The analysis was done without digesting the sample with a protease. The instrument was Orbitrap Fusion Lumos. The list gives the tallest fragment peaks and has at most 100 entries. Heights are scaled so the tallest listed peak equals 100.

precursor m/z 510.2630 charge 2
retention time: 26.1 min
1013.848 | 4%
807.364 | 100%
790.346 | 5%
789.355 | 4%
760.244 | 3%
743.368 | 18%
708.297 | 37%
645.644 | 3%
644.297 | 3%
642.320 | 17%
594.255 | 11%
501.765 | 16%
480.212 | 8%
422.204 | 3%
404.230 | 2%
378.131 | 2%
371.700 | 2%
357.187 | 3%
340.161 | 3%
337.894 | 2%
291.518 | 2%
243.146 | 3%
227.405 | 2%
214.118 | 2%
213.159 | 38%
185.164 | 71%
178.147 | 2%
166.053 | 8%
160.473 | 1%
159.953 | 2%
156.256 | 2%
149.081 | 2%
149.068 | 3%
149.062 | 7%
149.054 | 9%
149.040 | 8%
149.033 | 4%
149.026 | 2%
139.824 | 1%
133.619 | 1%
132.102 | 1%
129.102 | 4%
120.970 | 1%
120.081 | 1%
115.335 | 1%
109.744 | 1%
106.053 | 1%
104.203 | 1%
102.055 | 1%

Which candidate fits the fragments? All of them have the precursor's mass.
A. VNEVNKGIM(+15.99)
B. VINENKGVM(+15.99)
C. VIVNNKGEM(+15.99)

C = VIVNNKGEM(+15.99).

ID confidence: 0.99
Annotated peaks: 102.055 -> immonium E | 166.053 -> y1 | 185.164 -> a2 | 213.159 -> b2 | 214.118 -> internal VN | 243.146 -> internal NK | 357.187 -> internal NNK | 480.212 -> y4 | 594.255 -> y5 | 644.297 -> y6-CH4SO | 708.297 -> y6 | 743.368 -> y7-CH4SO | 789.355 -> y7-H2O | 790.346 -> y7-NH3 | 807.364 -> y7